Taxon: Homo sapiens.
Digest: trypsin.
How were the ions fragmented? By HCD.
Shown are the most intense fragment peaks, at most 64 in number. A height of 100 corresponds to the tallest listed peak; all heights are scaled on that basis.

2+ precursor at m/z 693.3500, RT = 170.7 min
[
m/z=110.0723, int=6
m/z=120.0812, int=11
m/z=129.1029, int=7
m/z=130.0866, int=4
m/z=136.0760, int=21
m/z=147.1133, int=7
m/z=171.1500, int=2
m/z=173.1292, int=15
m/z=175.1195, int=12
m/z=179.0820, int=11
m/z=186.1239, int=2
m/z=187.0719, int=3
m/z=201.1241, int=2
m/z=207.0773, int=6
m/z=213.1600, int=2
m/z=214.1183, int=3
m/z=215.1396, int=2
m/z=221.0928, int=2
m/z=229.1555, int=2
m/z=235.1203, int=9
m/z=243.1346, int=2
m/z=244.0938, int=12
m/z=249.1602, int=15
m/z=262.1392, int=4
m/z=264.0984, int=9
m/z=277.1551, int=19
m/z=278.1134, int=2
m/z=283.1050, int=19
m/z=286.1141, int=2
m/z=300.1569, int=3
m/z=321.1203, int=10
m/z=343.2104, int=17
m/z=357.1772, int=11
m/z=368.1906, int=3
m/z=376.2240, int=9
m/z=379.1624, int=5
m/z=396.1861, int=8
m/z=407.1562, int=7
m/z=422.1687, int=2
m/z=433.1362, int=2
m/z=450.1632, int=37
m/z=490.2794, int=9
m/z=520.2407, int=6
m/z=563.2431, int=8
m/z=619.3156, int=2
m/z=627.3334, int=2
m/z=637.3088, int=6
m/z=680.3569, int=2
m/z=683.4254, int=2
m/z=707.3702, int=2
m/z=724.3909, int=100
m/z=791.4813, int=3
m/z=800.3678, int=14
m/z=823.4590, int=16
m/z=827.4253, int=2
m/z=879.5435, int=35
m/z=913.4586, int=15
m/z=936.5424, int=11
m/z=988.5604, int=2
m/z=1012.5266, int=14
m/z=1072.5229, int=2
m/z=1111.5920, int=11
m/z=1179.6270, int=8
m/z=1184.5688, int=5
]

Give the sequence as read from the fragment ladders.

With m/z 693.3500 and charge 2+, the precursor has a neutral mass of 1384.685 Da.

Reading the y ions from the C-terminus, with water plus a proton (19.018) as the start:
y1 175.1195: +156.1017 = R
y3 343.2104: +168.0909 = possibly A + P
y4 490.2794: +147.0690 = F
y5 627.3334: +137.0540 = H
y6 724.3909: +97.0575 = P
y7 823.4590: +99.0681 = V
y8 936.5424: +113.0834 = L/I
y? 1179.6270: +243.0846 = possibly D + Q, or E + N, or G + W
Remainder from the last y ion to MH+: 206.07 = Y with the terminal +43.01

b series | from N-terminus | start H+ (1.007):
b1 207.0773: +206.0700 = Y with the terminal +43.01
b2 264.0984: +57.0211 = G
b3 321.1203: +57.0219 = G
b4 450.1632: +129.0429 = E
b5 563.2431: +113.0799 = L/I

Combined: (+43.01)-YGGELVPHF[gap 168.0909]R. These steps give only the mass of each gap. Mass does not tell L from I, so L stands for either.

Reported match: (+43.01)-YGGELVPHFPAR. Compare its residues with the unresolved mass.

Gap 168.0909 -> PA (168.090)
Its calculated mass is 1384.689 Da, and the precursor gives 1384.685.

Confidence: 99%
Identified fragments:
y6: 724.3909
b4: 450.1632
Y immonium: 136.0760
y3: 343.2104
y7: 823.4590
y1: 175.1195
GGE internal: 244.0938
a1: 179.0820
GGEL internal: 357.1772
y8: 936.5424
F immonium: 120.0812
b3: 321.1203
b2: 264.0984
y4: 490.2794
PH internal: 235.1203
y11: 1179.6270
b5: 563.2431
H immonium: 110.0723
b1: 207.0773
GE internal: 187.0719
GEL internal: 300.1569
EL-28 internal: 215.1396
y6-17: 707.3702
a4: 422.1687
EL internal: 243.1346
LV internal: 213.1600
y5: 627.3334